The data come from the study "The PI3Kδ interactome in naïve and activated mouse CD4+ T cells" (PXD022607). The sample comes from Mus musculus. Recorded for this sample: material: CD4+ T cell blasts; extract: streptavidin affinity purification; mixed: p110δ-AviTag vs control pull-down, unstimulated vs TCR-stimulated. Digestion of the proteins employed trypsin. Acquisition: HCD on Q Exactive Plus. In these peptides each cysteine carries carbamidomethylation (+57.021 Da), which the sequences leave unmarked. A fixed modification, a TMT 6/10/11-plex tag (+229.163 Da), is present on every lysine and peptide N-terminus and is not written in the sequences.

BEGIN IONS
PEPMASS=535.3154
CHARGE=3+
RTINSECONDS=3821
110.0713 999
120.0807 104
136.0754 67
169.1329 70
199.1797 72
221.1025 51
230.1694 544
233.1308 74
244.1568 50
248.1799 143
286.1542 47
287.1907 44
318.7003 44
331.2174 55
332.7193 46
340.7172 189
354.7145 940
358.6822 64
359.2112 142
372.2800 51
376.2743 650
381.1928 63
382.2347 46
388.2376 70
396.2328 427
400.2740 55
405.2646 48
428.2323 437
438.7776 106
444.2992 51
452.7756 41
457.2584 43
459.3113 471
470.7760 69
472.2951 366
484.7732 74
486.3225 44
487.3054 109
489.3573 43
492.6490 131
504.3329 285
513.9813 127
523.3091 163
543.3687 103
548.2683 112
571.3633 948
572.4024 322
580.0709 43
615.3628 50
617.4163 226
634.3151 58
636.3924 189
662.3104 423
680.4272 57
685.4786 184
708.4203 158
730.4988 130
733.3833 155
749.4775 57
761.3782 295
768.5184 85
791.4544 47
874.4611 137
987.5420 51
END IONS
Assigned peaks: 376.2743 = y_1, 523.3091 = y_2, 636.3924 = y_3, 318.7003 = y_3(2+), 749.4775 = y_4, 359.2112 = b_1, 472.2951 = b_2, 571.3633 = b_3, 708.4203 = b_4, 354.7145 = b_4(2+), 428.2323 = b_5(2+), 484.7732 = b_6(2+), 459.3113 = y_2-64, 685.4786 = y_4-64, 791.4544 = b_5-64, 331.2174 = a_1, 444.2992 = a_2, 543.3687 = a_3, 680.4272 = a_4, 513.9813 = p-64(3+), 110.0713 = imm. H, 230.1694 = cleaved tag
Best candidate: ELVHM(ox)ILM(ox)K (confidence 0.99)
Chemical formula: C66[13C]8H128N14[15N]2O18S2; Mass error: +0.0 ppm; Explained intensity: 59%; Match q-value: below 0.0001; Protein match: Actin-related protein 8 (Actr8, Q8R2S9); Organism: Mus musculus; Order taken from the database: none